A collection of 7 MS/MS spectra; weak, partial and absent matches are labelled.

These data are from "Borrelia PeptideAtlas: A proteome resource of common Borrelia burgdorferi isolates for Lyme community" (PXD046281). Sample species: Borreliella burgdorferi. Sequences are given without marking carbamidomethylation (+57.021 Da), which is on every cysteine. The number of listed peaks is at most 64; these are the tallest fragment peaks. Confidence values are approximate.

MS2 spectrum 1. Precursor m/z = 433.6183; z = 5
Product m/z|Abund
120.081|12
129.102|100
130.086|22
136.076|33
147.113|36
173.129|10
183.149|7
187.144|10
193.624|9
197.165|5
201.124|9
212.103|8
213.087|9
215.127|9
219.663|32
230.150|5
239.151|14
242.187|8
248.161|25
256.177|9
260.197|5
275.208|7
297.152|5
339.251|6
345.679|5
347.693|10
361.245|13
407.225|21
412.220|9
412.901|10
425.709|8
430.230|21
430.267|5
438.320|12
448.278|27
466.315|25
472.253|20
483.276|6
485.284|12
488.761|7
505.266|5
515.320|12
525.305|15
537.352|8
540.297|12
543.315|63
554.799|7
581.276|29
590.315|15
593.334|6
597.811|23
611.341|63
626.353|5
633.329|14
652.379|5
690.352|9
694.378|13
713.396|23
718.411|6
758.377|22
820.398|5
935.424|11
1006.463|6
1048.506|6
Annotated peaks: no assignments
Top hit: no reliable match

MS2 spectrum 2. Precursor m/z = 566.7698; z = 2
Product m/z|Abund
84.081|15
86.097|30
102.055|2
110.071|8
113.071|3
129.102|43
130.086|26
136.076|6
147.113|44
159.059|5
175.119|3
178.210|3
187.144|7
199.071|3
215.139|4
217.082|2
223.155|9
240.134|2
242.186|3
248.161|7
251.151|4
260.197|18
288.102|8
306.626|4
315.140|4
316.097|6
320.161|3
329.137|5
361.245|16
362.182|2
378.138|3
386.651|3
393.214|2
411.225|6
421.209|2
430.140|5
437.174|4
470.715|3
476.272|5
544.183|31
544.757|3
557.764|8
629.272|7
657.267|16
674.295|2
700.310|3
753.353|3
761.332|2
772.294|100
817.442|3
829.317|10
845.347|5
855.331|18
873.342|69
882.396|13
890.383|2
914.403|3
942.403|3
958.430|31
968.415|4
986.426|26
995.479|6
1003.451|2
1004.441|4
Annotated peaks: no assignments
Top hit: unassigned

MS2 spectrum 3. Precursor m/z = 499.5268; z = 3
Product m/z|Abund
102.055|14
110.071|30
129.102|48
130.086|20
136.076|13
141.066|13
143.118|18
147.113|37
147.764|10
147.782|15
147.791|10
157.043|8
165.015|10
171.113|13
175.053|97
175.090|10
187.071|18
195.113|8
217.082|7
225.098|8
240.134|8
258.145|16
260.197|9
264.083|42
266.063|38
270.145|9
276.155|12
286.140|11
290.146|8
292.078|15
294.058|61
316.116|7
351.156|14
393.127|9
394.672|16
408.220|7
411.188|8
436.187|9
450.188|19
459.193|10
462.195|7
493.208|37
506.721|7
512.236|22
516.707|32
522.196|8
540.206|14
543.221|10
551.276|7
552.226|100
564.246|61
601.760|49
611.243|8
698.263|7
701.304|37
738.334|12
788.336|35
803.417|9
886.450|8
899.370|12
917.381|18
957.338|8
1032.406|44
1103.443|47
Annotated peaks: no assignments
Top hit: unknown

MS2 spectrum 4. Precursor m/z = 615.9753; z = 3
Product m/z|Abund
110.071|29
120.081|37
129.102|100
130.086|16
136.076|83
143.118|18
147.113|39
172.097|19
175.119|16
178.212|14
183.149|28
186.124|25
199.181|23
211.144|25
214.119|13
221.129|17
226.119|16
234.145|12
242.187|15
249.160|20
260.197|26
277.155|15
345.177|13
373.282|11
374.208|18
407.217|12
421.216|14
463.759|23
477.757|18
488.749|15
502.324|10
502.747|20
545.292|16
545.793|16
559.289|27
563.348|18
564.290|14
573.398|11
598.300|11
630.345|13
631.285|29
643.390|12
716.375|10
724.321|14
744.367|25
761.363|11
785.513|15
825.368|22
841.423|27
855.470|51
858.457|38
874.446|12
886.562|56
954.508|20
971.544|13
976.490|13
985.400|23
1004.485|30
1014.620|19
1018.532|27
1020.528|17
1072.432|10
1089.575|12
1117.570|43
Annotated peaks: no assignments
Top hit: no peptide assigned

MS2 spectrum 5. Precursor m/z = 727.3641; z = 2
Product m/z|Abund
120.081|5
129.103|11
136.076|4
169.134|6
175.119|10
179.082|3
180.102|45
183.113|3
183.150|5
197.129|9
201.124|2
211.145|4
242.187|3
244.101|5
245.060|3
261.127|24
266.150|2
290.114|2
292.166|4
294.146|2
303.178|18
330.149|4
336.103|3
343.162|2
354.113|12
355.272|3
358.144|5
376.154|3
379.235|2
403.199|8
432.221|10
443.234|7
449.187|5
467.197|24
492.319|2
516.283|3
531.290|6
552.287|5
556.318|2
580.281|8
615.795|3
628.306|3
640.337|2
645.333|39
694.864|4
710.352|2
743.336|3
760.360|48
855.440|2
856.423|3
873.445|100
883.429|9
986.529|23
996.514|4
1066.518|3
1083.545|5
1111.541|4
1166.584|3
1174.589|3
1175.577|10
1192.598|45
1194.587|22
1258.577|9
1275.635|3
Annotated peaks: no assignments
Top hit: no peptide assigned

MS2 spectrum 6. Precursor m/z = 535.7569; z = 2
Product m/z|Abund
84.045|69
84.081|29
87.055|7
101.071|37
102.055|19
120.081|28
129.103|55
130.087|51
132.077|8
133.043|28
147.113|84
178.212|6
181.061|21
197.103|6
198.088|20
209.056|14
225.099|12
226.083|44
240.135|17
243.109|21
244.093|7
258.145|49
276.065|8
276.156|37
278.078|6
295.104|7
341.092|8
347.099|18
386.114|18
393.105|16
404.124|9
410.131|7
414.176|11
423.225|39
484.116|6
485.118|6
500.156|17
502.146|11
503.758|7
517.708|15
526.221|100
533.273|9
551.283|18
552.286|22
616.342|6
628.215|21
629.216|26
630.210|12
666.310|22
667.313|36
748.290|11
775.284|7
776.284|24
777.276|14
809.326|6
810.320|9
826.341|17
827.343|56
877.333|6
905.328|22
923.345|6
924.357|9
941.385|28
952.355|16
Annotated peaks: no assignments
Top hit: no reliable match

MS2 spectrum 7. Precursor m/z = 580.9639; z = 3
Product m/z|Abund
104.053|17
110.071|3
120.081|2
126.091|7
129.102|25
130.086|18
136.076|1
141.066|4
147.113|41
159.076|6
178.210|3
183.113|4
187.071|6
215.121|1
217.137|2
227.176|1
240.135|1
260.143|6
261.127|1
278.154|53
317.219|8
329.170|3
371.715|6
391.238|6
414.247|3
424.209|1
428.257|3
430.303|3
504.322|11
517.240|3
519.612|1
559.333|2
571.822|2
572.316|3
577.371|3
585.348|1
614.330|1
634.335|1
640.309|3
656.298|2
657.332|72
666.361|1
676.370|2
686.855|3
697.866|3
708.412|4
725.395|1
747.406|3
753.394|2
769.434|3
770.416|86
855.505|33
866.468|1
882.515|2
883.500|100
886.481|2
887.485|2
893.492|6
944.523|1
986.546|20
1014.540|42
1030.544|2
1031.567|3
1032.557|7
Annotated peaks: no assignments
Top hit: no confident match